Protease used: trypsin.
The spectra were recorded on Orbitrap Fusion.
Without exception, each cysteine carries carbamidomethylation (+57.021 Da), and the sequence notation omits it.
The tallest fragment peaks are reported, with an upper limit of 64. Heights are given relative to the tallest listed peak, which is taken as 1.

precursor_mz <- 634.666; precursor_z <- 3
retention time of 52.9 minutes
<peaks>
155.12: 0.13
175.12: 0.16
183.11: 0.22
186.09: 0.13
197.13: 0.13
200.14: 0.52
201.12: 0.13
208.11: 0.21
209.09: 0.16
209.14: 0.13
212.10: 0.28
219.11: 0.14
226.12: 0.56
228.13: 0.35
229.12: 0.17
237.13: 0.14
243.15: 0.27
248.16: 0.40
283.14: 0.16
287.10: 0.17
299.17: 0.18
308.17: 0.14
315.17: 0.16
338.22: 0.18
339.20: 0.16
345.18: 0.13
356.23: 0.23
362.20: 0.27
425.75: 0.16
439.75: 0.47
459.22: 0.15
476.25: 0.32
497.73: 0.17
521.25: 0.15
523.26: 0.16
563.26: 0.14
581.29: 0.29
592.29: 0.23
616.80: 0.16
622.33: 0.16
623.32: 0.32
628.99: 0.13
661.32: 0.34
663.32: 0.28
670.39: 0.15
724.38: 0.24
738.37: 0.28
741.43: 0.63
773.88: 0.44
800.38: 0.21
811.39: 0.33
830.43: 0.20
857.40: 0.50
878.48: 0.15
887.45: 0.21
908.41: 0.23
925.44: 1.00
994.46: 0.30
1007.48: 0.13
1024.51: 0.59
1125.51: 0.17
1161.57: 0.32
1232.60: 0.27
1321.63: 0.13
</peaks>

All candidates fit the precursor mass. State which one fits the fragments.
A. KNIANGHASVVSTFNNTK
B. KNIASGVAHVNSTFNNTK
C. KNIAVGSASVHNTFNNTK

B, sequence KNIASGVAHVNSTFNNTK. Matches among the b and y ions: 11 for A, 21 for B and 16 for C.

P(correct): 99%
Ion assignments: 925.44 = y8 | 741.43 = b8 | 1024.51 = y9 | 226.12 = b2-17 | 200.14 = NI-28 internal | 439.75 = b9(2+) | 773.88 = y15(2+) | 248.16 = y2 | 228.13 = NI internal | 811.39 = y7 | 476.25 = y4 | 623.32 = y5 | 1161.57 = y10 | 581.29 = y10(2+) | 738.37 = y14(2+) | 243.15 = b2 | 362.20 = y3 | 1232.60 = y11 | 356.23 = b3 | 908.41 = y8-17 | 887.45 = y17(2+) | 830.43 = y16(2+) | 338.22 = b3-18 | 299.17 = NIA internal | 315.17 = ASGV internal | 339.20 = b3-17 | 616.80 = y11(2+) | 670.39 = b7 | 459.22 = y4-17 | 878.48 = b9 | 237.13 = HV internal | 308.17 = VAH internal | 1007.48 = y9-17 | 628.99 = precursor-17(3+) | 209.14 = HV-28 internal | 345.18 = y3-17